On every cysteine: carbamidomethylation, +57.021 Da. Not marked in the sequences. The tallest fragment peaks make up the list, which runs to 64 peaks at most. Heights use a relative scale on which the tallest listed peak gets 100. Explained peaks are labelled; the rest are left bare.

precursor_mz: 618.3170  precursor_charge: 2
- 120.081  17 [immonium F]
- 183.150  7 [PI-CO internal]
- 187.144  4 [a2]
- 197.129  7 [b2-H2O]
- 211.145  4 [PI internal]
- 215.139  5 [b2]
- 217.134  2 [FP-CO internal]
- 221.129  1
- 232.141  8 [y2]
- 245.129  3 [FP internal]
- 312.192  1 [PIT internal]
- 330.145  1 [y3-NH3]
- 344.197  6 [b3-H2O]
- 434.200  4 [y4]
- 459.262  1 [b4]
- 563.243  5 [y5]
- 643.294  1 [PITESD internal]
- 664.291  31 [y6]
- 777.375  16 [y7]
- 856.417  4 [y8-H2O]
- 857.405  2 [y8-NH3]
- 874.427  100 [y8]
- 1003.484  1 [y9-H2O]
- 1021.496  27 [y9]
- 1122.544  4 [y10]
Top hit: LTFPITESDGR
Chance of being right: 99%
Other candidates: none in contention
Precursor error: +0.1 ppm
Organism: Trichoplusia ni

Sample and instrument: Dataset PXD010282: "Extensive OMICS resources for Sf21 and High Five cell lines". Species listed for the study: Spodoptera frugiperda and Trichoplusia ni. Sample details: strain: High Five; material: cells; extract: tryptic peptides, high pH reversed-phase prefractionated; method: MaxQuant Andromeda peak list, HCD FTMS. Protease: trypsin. Processing: isotope clusters collapsed and converted to charge 1; other peaks left as measured.